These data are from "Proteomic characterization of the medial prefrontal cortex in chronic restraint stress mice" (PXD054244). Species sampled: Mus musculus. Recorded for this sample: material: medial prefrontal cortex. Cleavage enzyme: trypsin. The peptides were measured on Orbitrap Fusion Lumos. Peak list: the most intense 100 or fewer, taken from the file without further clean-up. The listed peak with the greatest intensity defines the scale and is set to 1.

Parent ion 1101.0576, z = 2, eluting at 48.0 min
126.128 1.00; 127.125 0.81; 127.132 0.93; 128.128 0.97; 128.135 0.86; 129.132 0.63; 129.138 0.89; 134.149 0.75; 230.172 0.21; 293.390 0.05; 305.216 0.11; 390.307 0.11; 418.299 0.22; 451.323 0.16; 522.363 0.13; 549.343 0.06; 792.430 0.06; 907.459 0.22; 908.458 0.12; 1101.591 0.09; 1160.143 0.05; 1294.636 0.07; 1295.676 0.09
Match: [TMTpro]-LMNEDPMYSMYAK[TMTpro] (high, 99%)
Modified residues: a TMTpro tag on the N-terminus and a TMTpro tag on K13 | Formula: C85[13C]14H155N17[15N]4O28S3 | Bonds covered: 6 of 12 | Protein: Signal transducing adapter molecule 1 (Stam, P70297) | Location: 374-386 | Species: Mus musculus | Measured neutral mass: 2200.101 Da
Peaks accounted for: 451.323 -> y1+, 522.363 -> y2+, 418.299 -> b1+, 549.343 -> b2+, 792.430 -> b4+, 907.459 -> b5+, 390.307 -> a1+, 305.216 -> intact tag, 126.128 -> reporter, 127.125 -> reporter, 127.132 -> reporter, 128.128 -> reporter, 128.135 -> reporter, 129.132 -> reporter, 129.138 -> reporter, 134.149 -> reporter, 908.458 -> b5+ isotope